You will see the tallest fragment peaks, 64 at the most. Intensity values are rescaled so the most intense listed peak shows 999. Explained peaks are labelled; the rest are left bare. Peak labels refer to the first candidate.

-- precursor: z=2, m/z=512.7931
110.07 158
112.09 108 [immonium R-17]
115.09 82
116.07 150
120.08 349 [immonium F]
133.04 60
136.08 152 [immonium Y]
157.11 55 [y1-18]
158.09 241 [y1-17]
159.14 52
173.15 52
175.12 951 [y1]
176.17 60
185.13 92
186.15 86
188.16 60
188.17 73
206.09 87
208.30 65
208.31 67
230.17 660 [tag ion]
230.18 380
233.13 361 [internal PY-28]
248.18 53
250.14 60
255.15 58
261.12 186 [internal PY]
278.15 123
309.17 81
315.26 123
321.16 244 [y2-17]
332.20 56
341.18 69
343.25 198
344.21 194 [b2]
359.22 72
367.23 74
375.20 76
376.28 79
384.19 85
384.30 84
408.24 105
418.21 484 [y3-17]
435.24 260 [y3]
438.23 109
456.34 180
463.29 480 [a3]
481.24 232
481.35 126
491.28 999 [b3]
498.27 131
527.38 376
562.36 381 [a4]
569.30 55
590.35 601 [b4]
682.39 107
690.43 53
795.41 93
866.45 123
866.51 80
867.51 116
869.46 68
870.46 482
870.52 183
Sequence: (+229.16)-GGFVPYR
Confidence: 0.75
Precursor neutral mass: 1023.572 Da
Probably co-isolated: (+229.16)-IIAPPER, 2+, precursor 512.82. Ions: b2 (456.34), y4 (498.27), b3 (527.38), y5 (569.30), y6 (682.39)

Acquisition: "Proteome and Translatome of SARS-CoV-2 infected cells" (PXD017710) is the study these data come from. Sample organism: Homo sapiens. The sample: run type: fraction series; material: cells; fraction: 5. The protease used was trypsin. Which instrument and fragmentation? Q Exactive HF and HCD.